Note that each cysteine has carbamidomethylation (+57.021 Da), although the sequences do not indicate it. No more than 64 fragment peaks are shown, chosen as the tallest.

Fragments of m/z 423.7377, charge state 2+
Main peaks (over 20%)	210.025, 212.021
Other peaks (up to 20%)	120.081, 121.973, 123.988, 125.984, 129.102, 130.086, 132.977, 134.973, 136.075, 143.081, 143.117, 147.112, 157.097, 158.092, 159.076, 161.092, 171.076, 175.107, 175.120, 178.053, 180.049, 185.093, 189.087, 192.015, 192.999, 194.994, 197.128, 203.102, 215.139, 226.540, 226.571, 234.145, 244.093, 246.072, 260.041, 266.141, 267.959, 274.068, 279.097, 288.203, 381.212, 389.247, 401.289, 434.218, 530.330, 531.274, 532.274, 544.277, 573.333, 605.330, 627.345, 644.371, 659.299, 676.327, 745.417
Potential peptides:
1) TTNELLR, probability 0.90
Formula: C35H63N11O13 | Calculated mass: 845.4607 Da | Explained intensity: 11% | Cleavages seen: 6 of 6 | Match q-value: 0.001 | Order not shown by the fragments: none
Fragment ions:
158.092 → y1-NH3
175.107 → a2
175.120 → y1
185.093 → b2-H2O
203.102 → b2
288.203 → y2
401.289 → y3
530.330 → y4
627.345 → y5-NH3
644.371 → y5
745.417 → y6

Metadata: Derived from Fervidobacterium changbaicum. Digestion: trypsin. These spectra were measured on Orbitrap Exploris 480.